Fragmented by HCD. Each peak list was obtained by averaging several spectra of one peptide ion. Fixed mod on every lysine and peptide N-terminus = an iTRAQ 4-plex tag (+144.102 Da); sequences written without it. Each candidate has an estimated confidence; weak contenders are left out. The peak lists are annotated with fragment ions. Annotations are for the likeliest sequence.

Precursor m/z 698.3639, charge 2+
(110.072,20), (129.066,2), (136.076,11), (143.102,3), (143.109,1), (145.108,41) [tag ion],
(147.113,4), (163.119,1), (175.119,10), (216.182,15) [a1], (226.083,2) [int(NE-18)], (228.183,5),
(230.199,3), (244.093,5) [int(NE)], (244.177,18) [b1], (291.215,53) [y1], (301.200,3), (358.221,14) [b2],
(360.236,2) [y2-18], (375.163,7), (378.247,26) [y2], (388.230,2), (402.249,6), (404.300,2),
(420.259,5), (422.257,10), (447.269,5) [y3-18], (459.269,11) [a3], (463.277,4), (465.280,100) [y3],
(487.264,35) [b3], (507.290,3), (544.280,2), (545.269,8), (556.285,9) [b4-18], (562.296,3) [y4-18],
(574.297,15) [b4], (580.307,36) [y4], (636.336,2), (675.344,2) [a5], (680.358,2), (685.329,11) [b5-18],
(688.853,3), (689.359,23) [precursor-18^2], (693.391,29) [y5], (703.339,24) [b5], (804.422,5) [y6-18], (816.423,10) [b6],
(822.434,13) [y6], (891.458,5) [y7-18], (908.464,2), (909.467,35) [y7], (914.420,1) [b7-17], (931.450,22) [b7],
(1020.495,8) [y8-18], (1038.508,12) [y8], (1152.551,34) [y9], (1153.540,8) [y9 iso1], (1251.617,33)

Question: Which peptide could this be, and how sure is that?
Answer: VNESELDSSK
Confidence: 0.99

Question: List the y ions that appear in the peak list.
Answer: y1, y2, y3, y4, y5, y6, y7, y8 and y9.

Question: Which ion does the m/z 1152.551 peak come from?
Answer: The ion at m/z 1152.551 is y9, corresponding to the last 9 residues (NESELDSSK), charge 1+.